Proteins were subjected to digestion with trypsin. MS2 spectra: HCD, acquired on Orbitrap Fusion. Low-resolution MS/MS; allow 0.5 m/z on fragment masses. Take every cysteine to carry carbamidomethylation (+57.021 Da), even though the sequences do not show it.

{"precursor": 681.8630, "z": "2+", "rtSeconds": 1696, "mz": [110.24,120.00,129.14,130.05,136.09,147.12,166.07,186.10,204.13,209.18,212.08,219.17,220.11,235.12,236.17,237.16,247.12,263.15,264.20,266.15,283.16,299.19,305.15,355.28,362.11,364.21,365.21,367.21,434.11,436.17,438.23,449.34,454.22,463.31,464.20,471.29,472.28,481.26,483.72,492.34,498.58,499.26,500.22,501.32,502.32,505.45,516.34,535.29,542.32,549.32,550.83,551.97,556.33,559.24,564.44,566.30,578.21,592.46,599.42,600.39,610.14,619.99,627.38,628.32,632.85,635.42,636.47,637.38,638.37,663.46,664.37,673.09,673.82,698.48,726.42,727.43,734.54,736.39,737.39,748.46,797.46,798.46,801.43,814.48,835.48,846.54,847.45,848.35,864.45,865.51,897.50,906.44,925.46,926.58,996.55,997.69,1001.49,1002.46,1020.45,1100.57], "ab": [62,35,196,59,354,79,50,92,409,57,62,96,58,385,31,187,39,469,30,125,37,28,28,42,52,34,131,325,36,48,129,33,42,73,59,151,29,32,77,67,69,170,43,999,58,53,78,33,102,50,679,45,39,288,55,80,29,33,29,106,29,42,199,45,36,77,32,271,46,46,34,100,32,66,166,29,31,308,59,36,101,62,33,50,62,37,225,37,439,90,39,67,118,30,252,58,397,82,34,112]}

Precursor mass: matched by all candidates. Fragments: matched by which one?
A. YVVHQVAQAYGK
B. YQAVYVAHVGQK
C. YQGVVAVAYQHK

Answer: A
Count the b and y ions that match: 23 for A, 3 for B and 2 for C.

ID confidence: confident, 99%
Labelled peaks: y1-H2O at 129.14 | y1 at 147.12 | y2-H2O at 186.10 | y2 at 204.13 | a2 at 235.12 | b2 at 263.15 | b3 at 362.11 | y3 at 367.21 | y4 at 438.23 | a4 at 471.29 | b4-H2O at 481.26 | b4 at 499.26 | b4 M+1 at 500.22 | y9²⁺ at 501.32 | y5-NH3 at 549.32 | y10²⁺ at 550.83 | y5 at 566.30 | a5 at 599.42 | b5 at 627.38 | b5 M+1 at 628.32 | y6 at 637.38 | y6 M+1 at 638.37 | precursor-H2O²⁺ at 673.09 | b6 at 726.42 | b6 M+1 at 727.43 | y7 at 736.39 | y7 M+1 at 737.39 | b7 at 797.46 | b7 M+1 at 798.46 | y8-NH3 at 847.45 | y8-NH3 M+1 at 848.35 | y8 at 864.45 | y8 M+1 at 865.51 | a8 at 897.50 | b8 at 925.46 | b8 M+1 at 926.58 | b9 at 996.55 | b9 M+1 at 997.69 | y9 at 1001.49 | y9 M+1 at 1002.46 | y10 at 1100.57